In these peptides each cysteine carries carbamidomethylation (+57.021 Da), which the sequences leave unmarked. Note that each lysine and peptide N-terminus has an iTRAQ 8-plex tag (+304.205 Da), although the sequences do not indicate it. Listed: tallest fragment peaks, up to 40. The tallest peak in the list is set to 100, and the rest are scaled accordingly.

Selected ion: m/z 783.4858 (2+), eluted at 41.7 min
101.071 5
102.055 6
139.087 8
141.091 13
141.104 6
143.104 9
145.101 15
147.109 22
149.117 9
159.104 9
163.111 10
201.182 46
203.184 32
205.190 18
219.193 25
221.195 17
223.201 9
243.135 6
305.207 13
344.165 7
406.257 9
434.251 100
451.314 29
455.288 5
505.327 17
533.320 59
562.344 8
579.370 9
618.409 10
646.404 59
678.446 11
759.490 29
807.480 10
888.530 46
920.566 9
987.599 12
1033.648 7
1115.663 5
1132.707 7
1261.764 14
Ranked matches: {"EVLLEVQK": "99%"}
Precursor error: -5.1 ppm
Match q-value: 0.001
Ion assignments: 101.07 [Imm-Q], 102.06 [Imm-E], 243.14 [int(LE)], 406.26 [a1], 434.25 [b1], 451.31 [y1], 505.33 [a2], 533.32 [b2], 562.34 [y2-17], 579.37 [y2], 618.41 [a3], 646.40 [b3], 678.45 [y3], 759.49 [b4], 807.48 [y4], 888.53 [b5], 920.57 [y5], 987.60 [b6], 1033.65 [y6], 1115.66 [b7], 1132.71 [y7]

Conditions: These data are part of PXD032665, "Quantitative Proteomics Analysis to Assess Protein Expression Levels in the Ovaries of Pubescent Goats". Sample species: Capra hircus. Sample conditions: strain: Anhui white goat; material: ovary; itraq mix: prepubertal and pubertal ovaries. Proteolysis was carried out with trypsin. Mass spectrometer: Q Exactive HF.